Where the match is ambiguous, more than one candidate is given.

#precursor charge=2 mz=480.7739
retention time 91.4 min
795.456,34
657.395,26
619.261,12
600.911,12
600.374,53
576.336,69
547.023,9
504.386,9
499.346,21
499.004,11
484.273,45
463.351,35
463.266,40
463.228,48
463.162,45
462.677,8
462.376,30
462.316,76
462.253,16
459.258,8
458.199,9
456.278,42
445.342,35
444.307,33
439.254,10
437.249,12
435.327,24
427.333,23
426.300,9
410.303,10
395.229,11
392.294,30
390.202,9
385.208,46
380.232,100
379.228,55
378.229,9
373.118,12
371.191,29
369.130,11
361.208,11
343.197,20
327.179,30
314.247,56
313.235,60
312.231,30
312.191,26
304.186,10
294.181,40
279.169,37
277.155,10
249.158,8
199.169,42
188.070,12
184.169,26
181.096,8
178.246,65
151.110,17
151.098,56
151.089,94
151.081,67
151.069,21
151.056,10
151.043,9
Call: AEAIVPTLF (90%)
Modifications: none
Chemical formula: C46H73N9O13
Theoretical neutral mass: 959.5328 Da
Error: +0.5 ppm
Bonds covered: 4 of 8
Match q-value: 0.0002
Neutral mass: 959.533 Da
Stretches of unproven order: A1-I4, P6-T7
Peak identities: 279.169 = y2, 385.208 = b4, 456.278 = a5, 459.258 = y4-H2O, 484.273 = b5, 576.336 = y5, 795.456 = b8

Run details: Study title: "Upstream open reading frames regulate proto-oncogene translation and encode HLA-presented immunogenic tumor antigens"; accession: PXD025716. This one is from Homo sapiens. The sample: material: CD34-enriched hematopoietic progenitor cells from mobilized blood; clinical group: benign (no hematological malignancy); extract: HLA class I peptides (W6/32 immunoaffinity); method: nano-LC-MS/MS, Orbitrap Fusion Lumos, CID, positive. The peptides under study were measured in the absence of a protease digestion step. Fragmentation type: CID.